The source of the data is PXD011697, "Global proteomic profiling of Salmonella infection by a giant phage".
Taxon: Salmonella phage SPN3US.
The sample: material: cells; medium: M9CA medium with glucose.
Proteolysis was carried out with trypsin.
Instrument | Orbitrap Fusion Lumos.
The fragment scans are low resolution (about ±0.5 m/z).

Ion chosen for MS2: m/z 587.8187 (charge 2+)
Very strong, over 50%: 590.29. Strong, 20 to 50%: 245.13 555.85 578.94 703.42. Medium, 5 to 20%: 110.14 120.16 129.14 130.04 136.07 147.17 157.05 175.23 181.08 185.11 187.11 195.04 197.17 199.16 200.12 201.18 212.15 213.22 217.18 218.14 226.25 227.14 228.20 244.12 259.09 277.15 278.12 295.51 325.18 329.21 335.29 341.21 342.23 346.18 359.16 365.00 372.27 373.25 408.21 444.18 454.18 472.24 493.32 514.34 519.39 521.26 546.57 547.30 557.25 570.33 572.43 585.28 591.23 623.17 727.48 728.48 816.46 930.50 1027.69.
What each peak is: 120.16 immonium F, 129.14 y1-H2O, 147.17 y1, 200.12 y2-H2O, 217.18 a2, 218.14 y2, 245.13 b2, 329.21 y3-NH3, 341.21 b3-H2O, 346.18 y3, 359.16 b3, 444.18 a4, 454.18 b4-H2O, 472.24 b4, 493.32 y4, 514.34 y9++, 578.94 parent-H2O++, 585.28 b5, 590.29 y5, 591.23 y5 M+1, 703.42 y6, 816.46 y7, 930.50 y8, 1027.69 y9
Proposed sequence: M(+15.99)PNLLPFQAK, secure
Chemical formula: C54H87N13O14S; Theoretical neutral mass: 1173.6216 Da; Explained intensity: 54%; Precursor neutral mass: 1173.623 Da